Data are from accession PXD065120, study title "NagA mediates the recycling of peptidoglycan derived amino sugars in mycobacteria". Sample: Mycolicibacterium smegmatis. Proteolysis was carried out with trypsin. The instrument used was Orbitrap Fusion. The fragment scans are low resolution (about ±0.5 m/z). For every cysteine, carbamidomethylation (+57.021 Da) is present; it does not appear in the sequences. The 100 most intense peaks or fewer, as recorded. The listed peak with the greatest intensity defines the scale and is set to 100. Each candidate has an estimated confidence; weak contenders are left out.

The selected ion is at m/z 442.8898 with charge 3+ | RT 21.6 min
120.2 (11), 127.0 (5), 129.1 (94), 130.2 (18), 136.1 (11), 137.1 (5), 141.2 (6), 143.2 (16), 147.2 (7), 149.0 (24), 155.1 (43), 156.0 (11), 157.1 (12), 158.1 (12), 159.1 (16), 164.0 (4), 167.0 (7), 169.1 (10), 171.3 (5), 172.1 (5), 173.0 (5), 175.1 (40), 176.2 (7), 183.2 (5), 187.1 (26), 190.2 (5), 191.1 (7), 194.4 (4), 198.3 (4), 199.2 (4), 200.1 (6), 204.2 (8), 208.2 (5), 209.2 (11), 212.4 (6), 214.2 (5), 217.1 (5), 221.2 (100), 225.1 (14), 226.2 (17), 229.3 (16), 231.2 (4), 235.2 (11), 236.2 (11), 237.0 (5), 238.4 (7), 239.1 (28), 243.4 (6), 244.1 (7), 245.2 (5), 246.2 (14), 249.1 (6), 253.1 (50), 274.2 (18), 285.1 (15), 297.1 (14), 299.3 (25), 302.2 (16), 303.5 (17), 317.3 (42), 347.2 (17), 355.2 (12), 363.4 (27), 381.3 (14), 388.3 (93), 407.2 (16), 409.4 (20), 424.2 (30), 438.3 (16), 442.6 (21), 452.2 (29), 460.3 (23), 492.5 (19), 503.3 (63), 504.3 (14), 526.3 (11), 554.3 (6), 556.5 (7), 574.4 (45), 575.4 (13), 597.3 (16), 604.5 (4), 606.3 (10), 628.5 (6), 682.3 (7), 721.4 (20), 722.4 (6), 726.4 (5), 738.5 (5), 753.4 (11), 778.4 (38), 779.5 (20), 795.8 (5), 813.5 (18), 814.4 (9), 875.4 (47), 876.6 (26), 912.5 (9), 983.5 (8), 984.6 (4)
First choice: AKDHPGFADAAAR
Match confidence: 0.99
Elemental formula: C57H87N19O18
Theoretical neutral mass: 1325.6476 Da
Error: -0.1 ppm
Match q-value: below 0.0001
Species: Mycolicibacterium smegmatis
Precursor neutral mass: 1325.648 Da
Matched peaks:
- imm(F), 120.2
- a(2)+, 172.1
- y(1)+, 175.1
- b(2)-NH3+, 183.2
- b(2)+, 200.1
- y(2)+, 246.2
- y(3)+, 317.3
- y(4)+, 388.3
- a(4)+, 424.2
- y(9)++, 438.3
- b(4)+, 452.2
- y(5)+, 503.3
- y(5)+ M+1, 504.3
- y(6)+, 574.4
- y(6)+ M+1, 575.4
- b(6)+, 606.3
- y(12)++, 628.5
- y(7)+, 721.4
- y(7)+ M+1, 722.4
- b(7)+, 753.4
- y(8)+, 778.4
- y(8)+ M+1, 779.5
- y(9)+, 875.4
- y(9)+ M+1, 876.6